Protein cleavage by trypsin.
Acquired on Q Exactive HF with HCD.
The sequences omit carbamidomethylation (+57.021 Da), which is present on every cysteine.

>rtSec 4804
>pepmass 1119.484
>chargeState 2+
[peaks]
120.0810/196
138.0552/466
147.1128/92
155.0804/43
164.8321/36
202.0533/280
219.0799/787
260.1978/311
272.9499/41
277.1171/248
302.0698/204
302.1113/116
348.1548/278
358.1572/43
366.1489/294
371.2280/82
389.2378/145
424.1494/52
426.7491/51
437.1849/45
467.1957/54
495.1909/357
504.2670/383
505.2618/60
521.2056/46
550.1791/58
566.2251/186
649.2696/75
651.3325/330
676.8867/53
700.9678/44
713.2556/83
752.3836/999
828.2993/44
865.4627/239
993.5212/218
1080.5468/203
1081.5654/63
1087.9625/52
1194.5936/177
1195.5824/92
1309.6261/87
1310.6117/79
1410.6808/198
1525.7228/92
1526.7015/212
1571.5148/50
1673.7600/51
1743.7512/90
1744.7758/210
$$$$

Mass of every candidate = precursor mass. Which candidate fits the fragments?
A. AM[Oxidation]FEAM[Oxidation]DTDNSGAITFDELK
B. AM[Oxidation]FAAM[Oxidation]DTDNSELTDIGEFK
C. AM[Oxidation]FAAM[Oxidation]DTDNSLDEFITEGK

A, AM[Oxidation]FEAM[Oxidation]DTDNSGAITFDELK. The b and y ion matches total 20 for A, 4 for B and 4 for C.

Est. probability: 0.99
Interpreted peaks: {"y6": 752.3836, "b2": 219.0799, "y4": 504.2670, "b4": 495.1909, "y5": 651.3325, "y2": 260.1978, "b3": 366.1489, "FEA internal": 348.1548, "FE internal": 277.1171, "y7": 865.4627, "y9": 993.5212, "y10": 1080.5468, "y13": 1410.6808, "immonium F": 120.0810, "b5": 566.2251, "y11": 1194.5936, "y3": 389.2378, "y1": 147.1128, "y14": 1525.7228, "y16": 1743.7512, "y12": 1309.6261, "b6": 713.2556, "y3-18": 371.2280, "b6-64": 649.2696, "a4": 467.1957, "b7": 828.2993, "b2-64": 155.0804}